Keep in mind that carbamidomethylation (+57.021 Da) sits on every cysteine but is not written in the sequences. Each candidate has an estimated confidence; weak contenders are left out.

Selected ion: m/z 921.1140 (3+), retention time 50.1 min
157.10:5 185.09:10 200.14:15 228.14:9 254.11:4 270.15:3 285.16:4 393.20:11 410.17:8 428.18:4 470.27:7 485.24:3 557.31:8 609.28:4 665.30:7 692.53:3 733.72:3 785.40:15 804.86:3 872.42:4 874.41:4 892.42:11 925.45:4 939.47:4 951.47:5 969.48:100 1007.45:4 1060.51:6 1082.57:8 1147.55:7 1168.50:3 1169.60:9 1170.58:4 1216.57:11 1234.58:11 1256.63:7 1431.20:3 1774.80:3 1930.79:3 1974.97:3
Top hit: NLGPASGHGTPASSPSSSSLPSPMSPTPR [99%]
Modified residues: none; Molecular formula: C115H185N35O42S; Calculated monoisotopic mass: 2760.3137 Da; Mass error: +2.3 ppm; Matched intensity: 81%; Cleavages seen: 14 of 28; Source protein: Palladin (PALLD, Q8WX93); Protein's organism: Homo sapiens; Precursor neutral mass: 2760.320 Da
Peak annotations: 470.27 (y_4), 557.31 (y_5), 785.40 (y_7), 393.20 (y_7(2+)), 872.42 (y_8), 969.48 (y_9), 485.24 (y_9(2+)), 1082.57 (y_10), 1169.60 (y_11), 1256.63 (y_12), 228.14 (b_2), 285.16 (b_3), 892.42 (b_10), 1060.51 (b_12), 1147.55 (b_13), 1234.58 (b_14), 270.15 (y_5-H2O(2+)), 951.47 (y_9-H2O), 874.41 (b_10-H2O), 1216.57 (b_14-H2O), 609.28 (b_14-NH3(2+)), 200.14 (a_2), 157.10 (internal SP-CO), 185.09 (internal SP)

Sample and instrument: Sample species: Homo sapiens. Conditions of this sample: clinical group: histologically normal; time: adult; material: gallbladder; extract: basic reversed-phase peptide fractionation; method: basic reversed-phase fractionation, LTQ Orbitrap Elite; fraction: 10. Fragmentation mode: HCD.